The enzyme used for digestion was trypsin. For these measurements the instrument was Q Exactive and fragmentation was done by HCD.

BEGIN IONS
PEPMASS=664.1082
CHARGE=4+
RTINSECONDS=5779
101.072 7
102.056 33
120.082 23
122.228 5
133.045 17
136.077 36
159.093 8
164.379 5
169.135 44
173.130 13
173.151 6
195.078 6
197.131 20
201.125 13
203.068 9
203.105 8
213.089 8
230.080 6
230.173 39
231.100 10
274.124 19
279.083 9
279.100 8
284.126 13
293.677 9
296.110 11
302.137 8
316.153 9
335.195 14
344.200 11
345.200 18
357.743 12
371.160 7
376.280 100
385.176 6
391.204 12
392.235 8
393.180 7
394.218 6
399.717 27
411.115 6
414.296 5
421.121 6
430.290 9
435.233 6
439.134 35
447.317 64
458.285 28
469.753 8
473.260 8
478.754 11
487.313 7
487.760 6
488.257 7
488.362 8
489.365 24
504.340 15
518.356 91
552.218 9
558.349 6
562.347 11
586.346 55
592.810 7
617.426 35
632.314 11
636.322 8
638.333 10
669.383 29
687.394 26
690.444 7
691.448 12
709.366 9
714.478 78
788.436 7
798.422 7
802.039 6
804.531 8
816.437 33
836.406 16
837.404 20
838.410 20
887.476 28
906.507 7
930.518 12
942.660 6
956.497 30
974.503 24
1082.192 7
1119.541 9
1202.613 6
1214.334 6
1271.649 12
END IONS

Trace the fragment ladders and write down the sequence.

The 4+ precursor ion, m/z 664.1082, has neutral mass 2652.404 Da.

y ladder from the C-terminus, baseline water + proton = 19.018:
y1 376.280: +357.262 = K(+229.16)
y2 447.317: +71.037 = A
y3 518.356: +71.039 = A
y4 617.426: +99.070 = V
y5 714.478: +97.052 = P
Remainder from the last y ion to MH+: 1938.93 = an unread stretch

The b ions, taken from the N-terminus, build up from a proton (1.007):
b1 345.200: +344.193 = D with the terminal +229.16
b2 458.285: +113.085 = L/I
b3 586.346: +128.061 = Q
b4 687.394: +101.048 = T
b5 816.437: +129.043 = E
b6 887.476: +71.039 = A
b7 974.503: +87.027 = S
b9 1202.613: +228.110 = a gap that could be D + L/I, or E + V, or M + P

Given the precursor mass, the b ion at 1202.613 and the y ion at 714.478 break bonds that are 737.33 apart: an unread stretch

Reading, N- to C-terminus: [+229.1629]-DLQTEAS(228.110 Da)(737.33 Da)PVAAK[+229.1629] (unresolved stretches are given as masses). Read L as L or I.

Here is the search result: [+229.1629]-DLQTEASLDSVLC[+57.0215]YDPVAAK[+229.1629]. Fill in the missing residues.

228.110 = LD (calculated 228.111)
737.33 = SVLC[+57.0215]YD (calculated 737.305)
The whole peptide comes to 2652.372 Da, against 2652.404 measured.

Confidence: confident, 99%
Explained peaks:
* 101.072 = Q immonium
* 102.056 = E immonium
* 133.045 = C(cam) immonium
* 136.077 = Y immonium
* 169.135 = int PV-CO
* 173.130 = int SL-CO
* 197.131 = int PV
* 201.125 = int SL
* 203.068 = int DS
* 203.105 = int TE-CO
* 213.089 = int DP
* 230.173 = intact tag
* 231.100 = int TE
* 274.124 = int LC[+57.0215]
* 279.100 = int YD
* 284.126 = int TEA-H2O
* 302.137 = int TEA
* 316.153 = int SLD
* 345.200 = b1+
* 357.743 = y5++
* 376.280 = y1+
* 430.290 = a2+
* 439.134 = int C[+57.0215]YD
* 447.317 = y2+
* 458.285 = b2+
* 518.356 = y3+
* 552.218 = int LC[+57.0215]YD
* 558.349 = a3+
* 586.346 = b3+
* 617.426 = y4+
* 669.383 = b4-H2O+
* 687.394 = b4+
* 714.478 = y5+
* 798.422 = b5-H2O+
* 816.437 = b5+
* 887.476 = b6+
* 956.497 = b7-H2O+
* 974.503 = b7+
* 1202.613 = b9+
* 1271.649 = b10-H2O+